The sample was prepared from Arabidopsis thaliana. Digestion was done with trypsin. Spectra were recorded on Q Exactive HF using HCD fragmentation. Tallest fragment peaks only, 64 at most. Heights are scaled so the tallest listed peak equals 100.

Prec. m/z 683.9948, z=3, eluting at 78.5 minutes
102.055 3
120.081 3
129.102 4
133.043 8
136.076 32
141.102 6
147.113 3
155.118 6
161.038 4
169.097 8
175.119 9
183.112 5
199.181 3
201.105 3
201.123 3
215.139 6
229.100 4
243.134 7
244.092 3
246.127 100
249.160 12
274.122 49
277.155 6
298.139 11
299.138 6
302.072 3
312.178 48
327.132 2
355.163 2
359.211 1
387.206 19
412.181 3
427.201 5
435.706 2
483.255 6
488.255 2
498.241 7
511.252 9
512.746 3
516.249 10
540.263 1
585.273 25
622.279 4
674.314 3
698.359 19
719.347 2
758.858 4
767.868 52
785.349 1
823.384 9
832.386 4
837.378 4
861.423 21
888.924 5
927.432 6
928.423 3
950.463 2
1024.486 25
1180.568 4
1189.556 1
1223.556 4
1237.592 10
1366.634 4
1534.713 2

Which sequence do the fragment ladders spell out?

For precursor m/z 683.9948 and charge 3+: neutral mass 2048.963 Da.

Stepping through the y ions from the C-terminus, beginning from water plus a proton (19.018):
y1 175.119: +156.101 = R
y2 312.178: +137.059 = H
y3 427.201: +115.023 = D
y4 498.241: +71.040 = A
y5 585.273: +87.032 = S
y6 698.359: +113.086 = L/I
y7 861.423: +163.064 = Y
y8 1024.486: +163.063 = Y
y? 1180.568: +156.082 = possibly R, or G + V
y? 1237.592: +57.024 = G
y? 1366.634: +129.042 = E
y? 1534.713: +168.079 = possibly A + P
Taking the last y ion from MH+ leaves 515.26 = an unread stretch

Series: b; read from: N-terminus; start: a proton (1.007):
b2 274.122: +273.115 = possibly C(+57.02) + L/I, or S + W
b3 387.206: +113.084 = L/I
b4 516.249: +129.043 = E
b? 927.432: +411.183 = an unread stretch
b? 1189.556: +262.124 = possibly V + Y

Between the cleavages of b 927.432 and y 1180.568, by the precursor mass: 57.02 = G
Between the cleavages of b 927.432 and y 1024.486, by the precursor mass: 99.06 = V

That gives [273.115]LE[168.079]EGGVYYLSADHR; these steps do not settle the rest. Read L as L or I.

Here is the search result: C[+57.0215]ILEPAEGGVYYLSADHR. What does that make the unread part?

C[+57.0215]I accounts for the 273.115 gap (calc. 273.115).
PA accounts for the 168.079 gap (calc. 168.090).
Whole peptide: calculated 2048.963 Da, measured 2048.963.

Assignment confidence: 0.99
Matched peaks: {"E immonium": 102.055, "a1": 133.043, "Y immonium": 136.076, "int PA-CO": 141.102, "int PA": 169.097, "y1": 175.119, "int LS-H2O": 183.112, "int LS": 201.123, "int LE-CO": 215.139, "int LE": 243.134, "int EGG": 244.092, "a2": 246.127, "int YL-CO": 249.160, "b2": 274.122, "int YL": 277.155, "int EPA": 298.139, "int YY-CO": 299.138, "y2": 312.178, "int YY": 327.132, "int PAEG": 355.163, "a3": 359.211, "b3": 387.206, "int PAEGG": 412.181, "y3": 427.201, "a4": 488.255, "y4": 498.241, "int PAEGGV": 511.252, "y8^2+": 512.746, "b4": 516.249, "y5": 585.273, "y6": 698.359, "y13^2+": 719.347, "y14-H2O^2+": 758.858, "y14^2+": 767.868, "y15-H2O^2+": 823.384, "y15^2+": 832.386, "y7": 861.423, "y16^2+": 888.924, "b9": 927.432, "y8": 1024.486, "y10": 1180.568, "b11": 1189.556, "y11": 1237.592, "y12": 1366.634, "y14": 1534.713}